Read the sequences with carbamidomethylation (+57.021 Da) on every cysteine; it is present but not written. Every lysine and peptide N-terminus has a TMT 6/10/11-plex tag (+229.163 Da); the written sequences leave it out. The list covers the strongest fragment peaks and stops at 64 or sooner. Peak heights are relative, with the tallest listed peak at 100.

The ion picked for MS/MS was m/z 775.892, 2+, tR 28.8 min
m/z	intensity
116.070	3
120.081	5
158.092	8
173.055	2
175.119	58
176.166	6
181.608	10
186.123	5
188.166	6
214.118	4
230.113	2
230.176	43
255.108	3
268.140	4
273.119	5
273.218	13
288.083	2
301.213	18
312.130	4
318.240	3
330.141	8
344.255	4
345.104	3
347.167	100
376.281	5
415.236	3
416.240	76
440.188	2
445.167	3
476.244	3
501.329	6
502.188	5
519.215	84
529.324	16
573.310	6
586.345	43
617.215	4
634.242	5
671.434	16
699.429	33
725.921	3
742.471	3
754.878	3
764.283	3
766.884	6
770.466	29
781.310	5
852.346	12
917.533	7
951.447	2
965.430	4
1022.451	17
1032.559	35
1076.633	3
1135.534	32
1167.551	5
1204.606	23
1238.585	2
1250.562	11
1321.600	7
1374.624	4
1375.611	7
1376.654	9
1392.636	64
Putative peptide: ADLGIAFDGDGDR (99%)
Modifications: only the fixed ones
Formula: C63[13C]4H104N17[15N]O24
Calculated monoisotopic mass: 1549.7575 Da
Bonds covered: 10 of 12
Source protein: Phosphoglucosamine mutase (glmM, Q8X9L2)
Neutral mass: 1549.769 Da
Stretches of unproven order: G9-D10, G11-D12
Labelled peaks:
116.070	3	?
120.081	5	Imm-F
158.092	8	y1-NH3
173.055	2	DG internal
175.119	58	y1
176.166	6	?
181.608	10	?
186.123	5	?
188.166	6	?
214.118	4	?
230.113	2	?
230.176	43	?
255.108	3	?
268.140	4	?
273.119	5	y2-NH3
273.218	13	?
288.083	2	DGD internal
301.213	18	?
312.130	4	?
318.240	3	?
330.141	8	y3-NH3
344.255	4	?
345.104	3	DGDG internal
347.167	100	y3
376.281	5	?
415.236	3	?
416.240	76	b2
440.188	2	?
445.167	3	y4-NH3
476.244	3	?
501.329	6	a3
502.188	5	y5-NH3
519.215	84	y5
529.324	16	b3
573.310	6	?
586.345	43	b4
617.215	4	y6-NH3
634.242	5	y6
671.434	16	?
699.429	33	b5
725.921	3	?
742.471	3	a6
754.878	3	?
764.283	3	y7-NH3
766.884	6	precursor-H2O 2+
770.466	29	b6
781.310	5	y7
852.346	12	y8
917.533	7	b7
951.447	2	?
965.430	4	y9
1022.451	17	y10
1032.559	35	b8
1076.633	3	?
1135.534	32	y11
1167.551	5	?
1204.606	23	b10
1238.585	2	?
1250.562	11	y12
1321.600	7	?
1374.624	4	?
1375.611	7	?
1376.654	9	b12
1392.636	64	?

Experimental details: The material is from Escherichia coli. Recorded for this sample: strain: DH5-alpha; material: cell lysate digest; medium: LB broth. The digestion used trypsin. Fragment spectra were generated by HCD and measured on Orbitrap Fusion.